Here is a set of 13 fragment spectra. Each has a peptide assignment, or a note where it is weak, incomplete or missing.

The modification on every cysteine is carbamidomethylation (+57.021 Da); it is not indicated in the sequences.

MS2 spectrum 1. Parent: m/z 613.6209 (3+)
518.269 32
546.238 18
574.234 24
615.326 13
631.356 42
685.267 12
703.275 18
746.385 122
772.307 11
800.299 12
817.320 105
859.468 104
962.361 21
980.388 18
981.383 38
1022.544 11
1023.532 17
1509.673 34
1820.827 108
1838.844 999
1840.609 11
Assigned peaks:
y4	518.269
y5	631.356
y6	746.385
y7	859.468
y8	1022.544
y12	1509.673
b4	574.234
b5	703.275
b6	817.320
b7	980.388
b5-H2O	685.267
b6-NH3	800.299
b7-H2O	962.361
a4	546.238
parent	1838.844
Sequence: K(hib)DDEENYLDLFSHK
Reliability: 0.45

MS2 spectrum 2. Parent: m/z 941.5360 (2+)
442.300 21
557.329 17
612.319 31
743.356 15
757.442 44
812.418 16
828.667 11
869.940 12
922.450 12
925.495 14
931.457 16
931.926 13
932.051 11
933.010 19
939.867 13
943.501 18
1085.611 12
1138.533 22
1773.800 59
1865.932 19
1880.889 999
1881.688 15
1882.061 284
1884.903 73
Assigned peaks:
y4	442.300
y5	557.329
y7	757.442
y10	1085.611
b7	925.495
parent-NH3++	933.010
parent	1882.061
Sequence: LNLQNK(hib)QSLTVDPVVK
Reliability: 0.40

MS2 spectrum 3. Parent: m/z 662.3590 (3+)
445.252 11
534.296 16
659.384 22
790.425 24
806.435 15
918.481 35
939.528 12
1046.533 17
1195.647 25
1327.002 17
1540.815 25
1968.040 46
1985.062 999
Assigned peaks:
y4	445.252
y5	659.384
y6	790.425
y7	918.481
y8	1046.533
b8	939.528
b9++	534.296
b10	1195.647
b12	1540.815
b13++	806.435
parent	1985.062
Sequence: RKPDTIEVQQMK(hib)AQAR
Reliability: 0.40

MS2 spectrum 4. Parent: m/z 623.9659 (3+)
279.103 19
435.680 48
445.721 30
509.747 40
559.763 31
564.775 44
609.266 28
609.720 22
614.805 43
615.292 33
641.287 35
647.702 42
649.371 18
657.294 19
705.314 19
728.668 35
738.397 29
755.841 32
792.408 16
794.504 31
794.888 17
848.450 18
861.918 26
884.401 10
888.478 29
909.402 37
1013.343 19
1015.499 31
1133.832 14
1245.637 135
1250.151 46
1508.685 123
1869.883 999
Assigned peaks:
y9	909.402
y13++	705.314
y14	1508.685
y15++	861.918
b6++	445.721
b8++	509.747
parent	1869.883
Sequence: FK(hib)VEYHAGGSTQNSMK
Reliability: 0.40

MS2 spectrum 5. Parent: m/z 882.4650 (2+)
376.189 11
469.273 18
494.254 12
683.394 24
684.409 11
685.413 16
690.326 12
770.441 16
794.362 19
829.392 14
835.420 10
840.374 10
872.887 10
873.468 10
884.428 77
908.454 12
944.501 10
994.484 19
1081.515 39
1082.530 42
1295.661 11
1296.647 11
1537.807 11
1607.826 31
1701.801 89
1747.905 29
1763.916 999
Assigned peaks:
y4	494.254
y7	794.362
y9	994.484
y10	1081.515
y11	1295.661
y14	1607.826
b5	469.273
b7	770.441
parent-H2O++	873.468
parent	1763.916
Sequence: VGAQLK(hib)SSINDAAEFK
Reliability: 0.40

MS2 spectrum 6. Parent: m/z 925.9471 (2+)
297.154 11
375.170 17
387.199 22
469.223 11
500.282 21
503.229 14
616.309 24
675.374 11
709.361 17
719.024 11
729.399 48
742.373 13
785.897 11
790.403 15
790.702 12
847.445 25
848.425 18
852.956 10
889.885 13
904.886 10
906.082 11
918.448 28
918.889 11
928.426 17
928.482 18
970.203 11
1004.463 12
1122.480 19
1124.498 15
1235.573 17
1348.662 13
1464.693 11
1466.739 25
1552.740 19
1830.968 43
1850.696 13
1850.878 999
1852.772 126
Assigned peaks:
y3	387.199
y4	500.282
y7	847.445
y9	1122.480
y10	1235.573
y11	1348.662
b2	375.170
b3	503.229
b4	616.309
b5	729.399
b7	1004.463
b11	1464.693
parent	1850.878
Sequence: CK(hib)QLICDPSYIPDR
Reliability: 0.40

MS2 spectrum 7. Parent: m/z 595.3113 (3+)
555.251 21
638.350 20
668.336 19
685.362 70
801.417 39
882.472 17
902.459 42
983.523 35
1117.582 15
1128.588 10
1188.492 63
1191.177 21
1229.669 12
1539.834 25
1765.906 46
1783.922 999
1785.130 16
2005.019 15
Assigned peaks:
y5	638.350
y6	801.417
y7	902.459
y9	1229.669
b5	555.251
b6	668.336
b7	882.472
b8	983.523
b9-H2O	1128.588
parent	1783.922
Sequence: RPDADLK(hib)TYFTDKK
Reliability: 0.40

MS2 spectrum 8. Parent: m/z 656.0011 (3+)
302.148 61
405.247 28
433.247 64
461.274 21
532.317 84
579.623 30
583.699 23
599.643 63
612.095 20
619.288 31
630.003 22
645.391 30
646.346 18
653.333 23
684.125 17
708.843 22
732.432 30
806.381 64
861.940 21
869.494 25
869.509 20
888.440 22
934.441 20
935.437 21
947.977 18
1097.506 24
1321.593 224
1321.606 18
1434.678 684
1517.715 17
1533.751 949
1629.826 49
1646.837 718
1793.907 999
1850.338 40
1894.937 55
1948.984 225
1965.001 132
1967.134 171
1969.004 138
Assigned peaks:
y4	646.346
y5	806.381
y6	934.441
y7	1097.506
y9	1321.593
y10	1434.678
y11	1533.751
y12	1646.837
y13	1793.907
y14	1894.937
y14++	947.977
b4	433.247
b5	532.317
b6	645.391
b7	732.432
b8	869.494
y10-H2O++	708.843
y12-NH3	1629.826
y13-H2O++	888.440
b3-H2O	302.148
a4	405.247
int TFLV	461.274
y6 13C	935.437
Sequence: ATFLVISHYQCK(hib)EQR
Reliability: 0.85
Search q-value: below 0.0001

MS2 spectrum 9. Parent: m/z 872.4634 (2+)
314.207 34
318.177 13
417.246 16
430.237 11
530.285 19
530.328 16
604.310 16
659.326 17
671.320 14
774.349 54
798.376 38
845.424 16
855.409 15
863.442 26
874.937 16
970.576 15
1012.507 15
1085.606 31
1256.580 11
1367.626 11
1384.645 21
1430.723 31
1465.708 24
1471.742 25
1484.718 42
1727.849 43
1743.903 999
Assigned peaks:
y3	318.177
y4	417.246
y5	530.328
y9	970.576
y10	1085.606
y13	1430.723
b2	314.207
b4	530.285
b5	659.326
b6	774.349
b7-H2O	855.409
Sequence: VK(hib)DTEDVPMILVGNK
Reliability: 0.90
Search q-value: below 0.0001

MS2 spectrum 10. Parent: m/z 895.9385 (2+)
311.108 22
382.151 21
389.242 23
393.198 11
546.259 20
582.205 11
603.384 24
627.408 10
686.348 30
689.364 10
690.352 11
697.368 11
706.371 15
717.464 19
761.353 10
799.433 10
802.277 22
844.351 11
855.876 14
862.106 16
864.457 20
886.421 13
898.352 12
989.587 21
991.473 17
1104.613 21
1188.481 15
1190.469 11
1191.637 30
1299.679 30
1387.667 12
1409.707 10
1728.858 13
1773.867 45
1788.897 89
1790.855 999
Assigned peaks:
y4	603.384
y7	989.587
y8	1104.613
y9	1191.637
y11	1409.707
b2	311.108
b7	802.277
b10	1188.481
b5-H2O	582.205
parent	1790.855
Sequence: M(ox)YASMSDCLIK(hib)TIR
Reliability: 0.40

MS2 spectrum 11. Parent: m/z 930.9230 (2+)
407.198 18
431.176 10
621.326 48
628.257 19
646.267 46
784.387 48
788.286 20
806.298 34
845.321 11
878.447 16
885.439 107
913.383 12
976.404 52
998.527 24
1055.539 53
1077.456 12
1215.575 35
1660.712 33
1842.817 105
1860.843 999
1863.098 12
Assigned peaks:
y3	407.198
y4	621.326
y5	784.387
y6	885.439
y7	998.527
y8	1055.539
y9	1215.575
y13	1660.712
b4	431.176
b6	646.267
b7	806.298
b9	976.404
b10	1077.456
b6-H2O	628.257
b7-H2O	788.286
b8-H2O	845.321
parent	1860.843
Sequence: SLDDSQCGITYK(hib)MEK
Reliability: 0.90
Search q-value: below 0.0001 | Source protein: TBC1 domain family member 13 (Tbc1d13, Q8R3D1)

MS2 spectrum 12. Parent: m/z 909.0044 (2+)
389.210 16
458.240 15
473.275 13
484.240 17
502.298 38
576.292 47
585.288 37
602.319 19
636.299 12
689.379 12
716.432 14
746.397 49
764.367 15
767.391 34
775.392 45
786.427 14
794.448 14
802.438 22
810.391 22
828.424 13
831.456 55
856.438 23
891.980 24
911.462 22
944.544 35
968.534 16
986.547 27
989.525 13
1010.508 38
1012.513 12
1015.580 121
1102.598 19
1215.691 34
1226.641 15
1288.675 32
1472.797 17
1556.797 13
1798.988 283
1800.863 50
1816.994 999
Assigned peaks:
y3	389.210
y4	502.298
y6	716.432
y7	831.456
y8	944.544
y9	1015.580
y11	1215.691
y14++	794.448
b5	602.319
b7	802.438
b9	986.547
b4-NH3	484.240
b5-NH3	585.288
b8-NH3	856.438
b9-H2O	968.534
parent	1816.994
Sequence: QTGK(hib)TSIAIDTIINQK
Reliability: 0.85
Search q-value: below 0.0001 | Source protein: ATP synthase F(1) complex subunit alpha, mitochondrial (Atp5f1a, Q03265)

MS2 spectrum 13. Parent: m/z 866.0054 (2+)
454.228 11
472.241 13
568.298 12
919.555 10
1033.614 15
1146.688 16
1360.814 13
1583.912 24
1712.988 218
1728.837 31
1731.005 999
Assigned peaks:
y7	919.555
y8	1033.614
y9	1146.688
y11	1360.814
b4	472.241
b4-H2O	454.228
b5-NH3	568.298
parent	1731.005
Sequence: QLETILNKPGLK(hib)YK
Reliability: 0.30
Not ruled out: QLETILNK(hib)PGLKYK [0.10]
The peaks do not settle the modification site.

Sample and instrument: Derived from Mus musculus. The study asks whether protein lactylation drives the transition from acute kidney injury to chronic kidney disease in mice. Severe and moderate ischemic AKI models (35 or 25 min bilateral renal ischemia) were compared, and the lactylome of kidney tissue was profiled over time after injury. Digestion enzyme: trypsin. Spectra from timsTOF Pro. Note that fragments of known charge are reported as if singly charged.